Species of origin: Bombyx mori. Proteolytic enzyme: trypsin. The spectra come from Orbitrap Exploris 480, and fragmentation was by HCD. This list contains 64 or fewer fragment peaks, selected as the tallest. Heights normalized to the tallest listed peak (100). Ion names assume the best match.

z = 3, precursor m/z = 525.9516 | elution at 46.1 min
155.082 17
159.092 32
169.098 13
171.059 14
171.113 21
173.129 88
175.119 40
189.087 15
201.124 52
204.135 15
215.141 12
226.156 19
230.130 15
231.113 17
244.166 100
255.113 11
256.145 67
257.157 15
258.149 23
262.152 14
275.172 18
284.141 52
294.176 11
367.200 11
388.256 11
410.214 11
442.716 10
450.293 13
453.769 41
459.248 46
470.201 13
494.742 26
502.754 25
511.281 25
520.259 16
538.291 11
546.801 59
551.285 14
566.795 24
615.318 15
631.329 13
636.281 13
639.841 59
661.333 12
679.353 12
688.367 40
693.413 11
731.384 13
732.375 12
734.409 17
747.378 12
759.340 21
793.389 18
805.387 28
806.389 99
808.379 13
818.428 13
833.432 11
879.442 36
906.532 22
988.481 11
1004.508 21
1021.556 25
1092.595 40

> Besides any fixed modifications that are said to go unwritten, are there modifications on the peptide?
Yes, it is modified: deamidation on N6.

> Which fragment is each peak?
275.172: y2+ +QK
388.256: y3+ +L
693.413: y6+ +PAH
906.532: y8+ +GR
453.769: y8++
1021.556: y9+ +N(deam)
511.281: y9++
1092.595: y10+ +A
546.801: y10++
639.841: y11++ +W
688.367: y12++ +P
459.248: y12+++
201.124: b2+ +VT
258.149: y2-NH3+
538.291: y10-NH3++
631.329: y11-NH3++
173.129: a2+
159.092: W immonium

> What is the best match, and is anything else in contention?
VTPWAN(deam)GRPAHLQK - secure